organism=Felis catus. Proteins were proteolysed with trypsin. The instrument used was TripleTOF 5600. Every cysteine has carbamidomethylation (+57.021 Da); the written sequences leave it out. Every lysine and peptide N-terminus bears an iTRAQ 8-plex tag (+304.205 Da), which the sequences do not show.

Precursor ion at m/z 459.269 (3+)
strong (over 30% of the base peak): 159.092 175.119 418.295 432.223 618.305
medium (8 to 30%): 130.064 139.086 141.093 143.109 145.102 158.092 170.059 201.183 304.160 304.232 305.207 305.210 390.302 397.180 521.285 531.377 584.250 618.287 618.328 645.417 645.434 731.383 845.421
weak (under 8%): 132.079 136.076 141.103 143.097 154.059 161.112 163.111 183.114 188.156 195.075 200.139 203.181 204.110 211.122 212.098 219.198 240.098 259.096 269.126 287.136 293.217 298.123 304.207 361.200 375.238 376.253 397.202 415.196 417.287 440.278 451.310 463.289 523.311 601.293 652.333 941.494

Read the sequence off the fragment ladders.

In neutral form, the 3+ precursor at m/z 459.269 has a mass of 1374.785 Da.

y ions in order from the C-terminus, measured from water plus a proton (19.018):
y1 175.119: +156.101 = R
y2 304.160: +129.041 = E
y3 432.223: +128.063 = Q
y4 618.305: +186.082 = W
y5 731.383: +113.078 = L/I
y6 845.421: +114.038 = N
MH+ minus the last y ion: 530.37 = perhaps L/I + L/I, after taking off the terminal +304.21

We read the b series from the N-terminus, starting from a proton (1.007):
b1 418.295: +417.288 = L/I with the terminal +304.21
b2 531.377: +113.082 = L/I
b3 645.417: +114.040 = N

The peptide assignment is LLNIWQER, for which the calculated mass is 1374.793 Da. Caveat: nothing in these steps tells L from I.

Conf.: very strong, 99%
Marked peaks:
175.12	y1
304.16	y2
432.22	y3
618.31	y4
731.38	y5
845.42	y6
418.30	b1
531.38	b2
645.42	b3
158.09	y1-NH3
287.14	y2-NH3
415.20	y3-NH3
941.49	y7-NH3
390.30	a1
159.09	immonium W
305.21	intact tag